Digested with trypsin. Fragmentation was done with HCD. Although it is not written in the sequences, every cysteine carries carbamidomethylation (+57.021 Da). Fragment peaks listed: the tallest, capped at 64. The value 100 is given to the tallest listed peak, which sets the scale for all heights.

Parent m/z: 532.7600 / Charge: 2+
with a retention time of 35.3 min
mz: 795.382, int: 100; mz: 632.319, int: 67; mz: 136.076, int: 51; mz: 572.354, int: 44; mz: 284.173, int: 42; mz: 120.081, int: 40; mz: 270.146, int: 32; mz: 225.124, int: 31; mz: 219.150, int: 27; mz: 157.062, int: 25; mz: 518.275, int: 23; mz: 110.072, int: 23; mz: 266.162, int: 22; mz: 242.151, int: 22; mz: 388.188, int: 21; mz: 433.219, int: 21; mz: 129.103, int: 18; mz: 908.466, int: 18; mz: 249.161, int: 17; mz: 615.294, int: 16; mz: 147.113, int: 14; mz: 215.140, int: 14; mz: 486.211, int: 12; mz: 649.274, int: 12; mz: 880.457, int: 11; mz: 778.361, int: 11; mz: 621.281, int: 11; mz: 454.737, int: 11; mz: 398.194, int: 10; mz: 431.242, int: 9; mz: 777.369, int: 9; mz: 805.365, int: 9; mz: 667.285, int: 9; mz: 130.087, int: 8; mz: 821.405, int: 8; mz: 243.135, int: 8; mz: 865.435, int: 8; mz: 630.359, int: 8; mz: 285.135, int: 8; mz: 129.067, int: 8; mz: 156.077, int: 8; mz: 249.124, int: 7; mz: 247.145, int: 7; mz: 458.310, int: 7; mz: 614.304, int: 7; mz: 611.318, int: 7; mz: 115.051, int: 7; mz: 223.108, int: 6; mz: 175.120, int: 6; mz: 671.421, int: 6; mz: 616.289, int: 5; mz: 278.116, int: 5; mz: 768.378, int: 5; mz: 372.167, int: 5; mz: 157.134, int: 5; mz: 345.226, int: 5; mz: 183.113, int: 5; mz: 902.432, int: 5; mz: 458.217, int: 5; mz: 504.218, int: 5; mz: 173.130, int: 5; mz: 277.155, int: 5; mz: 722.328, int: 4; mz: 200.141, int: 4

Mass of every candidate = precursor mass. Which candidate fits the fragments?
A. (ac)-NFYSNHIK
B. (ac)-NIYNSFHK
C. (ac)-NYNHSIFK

(ac)-NIYNSFHK (B). Number of matched b and y ions: 4 for A, 11 for B and 4 for C.

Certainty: fairly high, 90%
Peak assignments: 147.11 y1 | 284.17 y2 | 431.24 y3 | 518.28 y4 | 632.32 y5 | 795.38 y6 | 398.19 y6 2+ | 908.47 y7 | 454.74 y7 2+ | 157.06 b1 | 270.15 b2 | 129.10 y1-H2O | 130.09 y1-NH3 | 266.16 y2-H2O | 614.30 y5-H2O | 615.29 y5-NH3 | 777.37 y6-H2O | 778.36 y6-NH3 | 129.07 a1 | 242.15 a2 | 249.16 internal-IY-CO | 277.16 internal-IY | 278.12 internal-YN | 285.14 internal-FH | 372.17 internal-SFH | 486.21 internal-NSFH | 110.07 H immonium | 120.08 F immonium | 136.08 Y immonium